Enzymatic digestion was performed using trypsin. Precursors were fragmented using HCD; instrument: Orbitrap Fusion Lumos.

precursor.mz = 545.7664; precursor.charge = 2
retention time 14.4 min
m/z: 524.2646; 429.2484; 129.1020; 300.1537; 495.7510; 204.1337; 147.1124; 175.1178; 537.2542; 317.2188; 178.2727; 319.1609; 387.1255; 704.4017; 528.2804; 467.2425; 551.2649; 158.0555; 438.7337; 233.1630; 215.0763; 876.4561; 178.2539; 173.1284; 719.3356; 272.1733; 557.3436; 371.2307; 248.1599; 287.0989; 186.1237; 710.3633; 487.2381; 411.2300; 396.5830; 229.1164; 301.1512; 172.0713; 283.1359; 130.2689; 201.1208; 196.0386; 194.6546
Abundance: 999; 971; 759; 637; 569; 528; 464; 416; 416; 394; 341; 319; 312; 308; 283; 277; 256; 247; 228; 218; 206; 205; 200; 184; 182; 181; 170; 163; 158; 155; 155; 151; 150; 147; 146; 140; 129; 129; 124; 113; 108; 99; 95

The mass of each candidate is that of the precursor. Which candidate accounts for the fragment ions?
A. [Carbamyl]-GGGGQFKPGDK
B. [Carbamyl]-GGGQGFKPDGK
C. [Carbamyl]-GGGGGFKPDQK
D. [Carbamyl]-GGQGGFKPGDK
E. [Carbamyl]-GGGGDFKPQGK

E
The number of matched b and y ions is 8 for A, 9 for B, 7 for C, 5 for D and 12 for E.

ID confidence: high
Annotated peaks:
y4+: 429.25
y1-H2O+: 129.10
y10++: 495.75
y2+: 204.13
y1+: 147.11
precursor-NH3++: 537.25
b5+: 387.13
y6+: 704.40
y9++: 467.24
b2+: 158.06
y8++: 438.73
b3+: 215.08
y8+: 876.46
y5+: 557.34
internal GGGD: 287.10
y2-H2O+: 186.12
y10-NH3++: 487.24
internal GGG: 172.07